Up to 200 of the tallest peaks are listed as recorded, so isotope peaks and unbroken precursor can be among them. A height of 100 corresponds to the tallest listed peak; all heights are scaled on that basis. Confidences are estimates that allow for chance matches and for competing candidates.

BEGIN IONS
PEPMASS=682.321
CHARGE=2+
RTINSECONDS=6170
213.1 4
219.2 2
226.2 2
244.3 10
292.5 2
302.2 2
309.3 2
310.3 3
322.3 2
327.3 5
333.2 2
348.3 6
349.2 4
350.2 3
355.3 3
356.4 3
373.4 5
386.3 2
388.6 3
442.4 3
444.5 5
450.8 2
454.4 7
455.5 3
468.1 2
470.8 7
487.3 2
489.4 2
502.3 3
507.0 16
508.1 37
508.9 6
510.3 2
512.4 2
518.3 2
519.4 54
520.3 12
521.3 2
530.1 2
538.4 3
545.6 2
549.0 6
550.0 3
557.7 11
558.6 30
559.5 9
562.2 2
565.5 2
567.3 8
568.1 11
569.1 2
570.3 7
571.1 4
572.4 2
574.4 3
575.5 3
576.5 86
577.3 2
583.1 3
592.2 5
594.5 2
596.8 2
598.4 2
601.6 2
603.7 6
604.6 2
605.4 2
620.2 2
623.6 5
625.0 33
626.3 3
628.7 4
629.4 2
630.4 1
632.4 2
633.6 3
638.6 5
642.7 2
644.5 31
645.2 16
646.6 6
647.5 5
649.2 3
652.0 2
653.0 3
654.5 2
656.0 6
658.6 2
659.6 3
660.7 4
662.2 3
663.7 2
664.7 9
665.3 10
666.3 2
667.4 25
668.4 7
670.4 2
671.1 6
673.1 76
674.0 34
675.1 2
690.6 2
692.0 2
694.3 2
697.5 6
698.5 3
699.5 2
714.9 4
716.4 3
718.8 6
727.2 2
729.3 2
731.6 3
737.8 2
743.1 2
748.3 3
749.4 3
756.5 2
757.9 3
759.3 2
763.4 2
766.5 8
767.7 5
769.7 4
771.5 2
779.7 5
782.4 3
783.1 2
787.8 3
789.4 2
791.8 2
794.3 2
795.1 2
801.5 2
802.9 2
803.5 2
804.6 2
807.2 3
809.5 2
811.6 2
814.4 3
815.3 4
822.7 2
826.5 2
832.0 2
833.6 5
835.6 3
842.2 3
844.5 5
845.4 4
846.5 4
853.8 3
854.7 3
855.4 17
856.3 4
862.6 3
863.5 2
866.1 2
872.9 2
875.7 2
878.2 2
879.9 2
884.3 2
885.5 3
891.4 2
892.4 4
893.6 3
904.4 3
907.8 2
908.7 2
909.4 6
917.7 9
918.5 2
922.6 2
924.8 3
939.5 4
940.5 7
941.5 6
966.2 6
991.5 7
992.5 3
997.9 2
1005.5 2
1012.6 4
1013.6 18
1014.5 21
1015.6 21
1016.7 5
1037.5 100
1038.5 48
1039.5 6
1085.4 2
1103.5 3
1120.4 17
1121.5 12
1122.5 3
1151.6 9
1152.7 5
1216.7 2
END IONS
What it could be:
1. DPNPC[+71.0371]VFFEPK (prob. 90%)
Explained intensity: 41%; Neutral mass: 1362.627 Da; Residues whose order the peaks leave open: P10-K11
Peak labels:
y2 +PK 244.3
y5 +FFE 667.4
y6 +V 766.5
y7 +C[+71.0371] 940.5
y8 +P 1037.5
y8++ 519.4
y9 +N 1151.6
y9++ 576.5
y10++ +P 625.0
b2 +DP 213.1
b3 +N 327.3
b7 844.5
b8 +F 991.5
b9 +E 1120.4
y9-H2O++ 567.3
b9-NH3 1103.5
parent-H2O++ 673.1
y5 isotope 668.4
b8 isotope 992.5
y8 isotope 1038.5
b9 isotope 1121.5
y9 isotope 1152.7

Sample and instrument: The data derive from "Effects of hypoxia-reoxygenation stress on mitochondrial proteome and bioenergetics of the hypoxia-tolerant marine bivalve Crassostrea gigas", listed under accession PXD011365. In terms of species, the sample is from Magallana gigas. Enzyme used for proteolysis: trypsin. Peptides were fragmented with CID. Expect fragment mass errors of up to 0.5 m/z.